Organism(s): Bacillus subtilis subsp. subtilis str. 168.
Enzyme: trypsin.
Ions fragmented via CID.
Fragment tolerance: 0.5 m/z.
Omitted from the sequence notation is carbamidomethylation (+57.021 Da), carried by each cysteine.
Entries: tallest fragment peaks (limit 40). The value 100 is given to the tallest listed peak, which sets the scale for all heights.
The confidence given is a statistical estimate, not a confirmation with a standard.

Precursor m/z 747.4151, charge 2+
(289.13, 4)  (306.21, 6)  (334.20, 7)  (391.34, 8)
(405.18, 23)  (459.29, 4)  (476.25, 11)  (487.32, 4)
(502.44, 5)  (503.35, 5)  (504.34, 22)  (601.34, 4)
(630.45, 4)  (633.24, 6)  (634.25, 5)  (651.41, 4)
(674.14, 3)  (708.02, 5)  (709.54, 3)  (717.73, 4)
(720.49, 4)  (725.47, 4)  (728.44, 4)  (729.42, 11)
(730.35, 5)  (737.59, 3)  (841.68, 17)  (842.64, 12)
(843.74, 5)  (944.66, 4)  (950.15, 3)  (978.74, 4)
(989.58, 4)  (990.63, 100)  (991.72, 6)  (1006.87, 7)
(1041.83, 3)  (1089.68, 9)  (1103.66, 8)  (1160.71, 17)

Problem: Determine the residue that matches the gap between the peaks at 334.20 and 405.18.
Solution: Between the peaks lies a gap of 70.98, matching alanine (A), for which the residue mass is 71.04.

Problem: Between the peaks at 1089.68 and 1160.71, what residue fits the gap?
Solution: A gap of 71.03 fits alanine (A), residue mass 71.04.

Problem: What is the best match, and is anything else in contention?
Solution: {"WFAVPEFIIPFK": "secure, 98%"}

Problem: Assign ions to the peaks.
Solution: 990.63 [y8], 405.18 [b3], 504.34 [b4 or y4], 1160.71 [y10], 476.25 [a4], 1089.68 [y9], 391.34 [y3], 1103.66 [b9], 334.20 [b2], 306.21 [a2], 991.72 [y8 13C], 601.34 [b5]

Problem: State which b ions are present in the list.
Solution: b2, b3, b5 and b9.

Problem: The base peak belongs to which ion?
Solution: The peak at m/z 990.63 belongs to y8, i.e. the last 8 residues (PEFIIPFK), charge 1+.